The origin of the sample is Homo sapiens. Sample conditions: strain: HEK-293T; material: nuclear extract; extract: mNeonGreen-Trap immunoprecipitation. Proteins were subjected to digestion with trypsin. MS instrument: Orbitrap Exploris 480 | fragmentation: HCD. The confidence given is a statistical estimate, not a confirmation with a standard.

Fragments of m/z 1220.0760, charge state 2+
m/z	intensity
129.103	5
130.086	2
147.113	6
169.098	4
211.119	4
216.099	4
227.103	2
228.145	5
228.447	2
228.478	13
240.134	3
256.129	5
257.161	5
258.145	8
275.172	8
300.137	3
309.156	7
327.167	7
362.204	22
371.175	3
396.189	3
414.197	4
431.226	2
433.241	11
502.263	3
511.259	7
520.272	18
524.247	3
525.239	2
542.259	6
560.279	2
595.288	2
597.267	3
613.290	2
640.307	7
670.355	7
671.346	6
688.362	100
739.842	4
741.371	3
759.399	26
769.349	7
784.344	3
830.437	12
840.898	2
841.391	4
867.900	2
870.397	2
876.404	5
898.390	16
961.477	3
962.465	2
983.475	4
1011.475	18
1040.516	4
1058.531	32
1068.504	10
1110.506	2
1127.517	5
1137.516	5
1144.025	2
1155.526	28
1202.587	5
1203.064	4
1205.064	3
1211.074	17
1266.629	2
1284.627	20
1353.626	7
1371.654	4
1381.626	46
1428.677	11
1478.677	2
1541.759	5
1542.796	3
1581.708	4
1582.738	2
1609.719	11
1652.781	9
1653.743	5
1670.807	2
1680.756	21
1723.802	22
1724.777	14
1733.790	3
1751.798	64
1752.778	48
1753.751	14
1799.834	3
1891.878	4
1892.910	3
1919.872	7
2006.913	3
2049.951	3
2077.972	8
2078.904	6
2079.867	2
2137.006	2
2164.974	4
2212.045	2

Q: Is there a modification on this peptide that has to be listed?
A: Negative.

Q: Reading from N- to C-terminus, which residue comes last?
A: Lysine [K].

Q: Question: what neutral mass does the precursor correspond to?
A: Taking the proton mass 1.00728 off the m/z and then multiplying by 2 gives 2438.137 Da.

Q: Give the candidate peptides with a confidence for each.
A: ARGPEEEEIGSPEPMAAPASASQK
Reliability: 0.99
Close rivals: none

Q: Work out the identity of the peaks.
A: 129.103 y1-H2O, 130.086 y1-NH3, 147.113 y1, 169.098 internal-AP, 211.119 b2-NH3, 216.099 internal-SQ, 227.103 internal-PE, 228.145 b2, 240.134 internal-AAP, 256.129 internal-PAS, 257.161 y2-H2O, 258.145 y2-NH3, 275.172 y2, 300.137 internal-PMA, 327.167 internal-APAS, 362.204 y3, 371.175 internal-PMAA, 414.197 internal-PASAS, 433.241 y4, 502.263 y5-H2O, 511.259 b5, 520.272 y5, 542.259 internal-PASASQ, 597.267 internal-PEPMAA, 640.307 b6, 670.355 y7-H2O, 688.362 y7, 739.842 b14²⁺, 759.399 y8, 769.349 b7, 830.437 y9, 870.397 a8, 876.404 b17²⁺, 898.390 b8, 961.477 y10, 983.475 a9, 1011.475 b9, 1040.516 y11-H2O, 1058.531 y11, 1068.504 b10, 1137.516 b11-H2O, 1155.526 b11, 1211.074 precursor-H2O²⁺, 1284.627 y13, 1353.626 a13, 1371.654 y14, 1381.626 b13, 1428.677 y15, 1478.677 b14, 1541.759 y16, 1609.719 b15, 1670.807 y17, 1680.756 b16, 1723.802 a17, 1733.790 b17-H2O, 1751.798 b17, 1799.834 y18, 1891.878 a19, 1919.872 b19, 2006.913 b20, 2164.974 b22

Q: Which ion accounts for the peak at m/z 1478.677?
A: m/z 1478.677 corresponds to b14, i.e. the first 14 residues (ARGPEEEEIGSPEP), charge 1+.

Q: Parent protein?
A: Kinesin-like protein KIF22 (KIF22, Q14807), residues 402 to 425.

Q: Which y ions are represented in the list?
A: y1, y2, y3, y4, y5, y7, y8, y9, y10, y11, y13, y14, y15, y16, y17 and y18.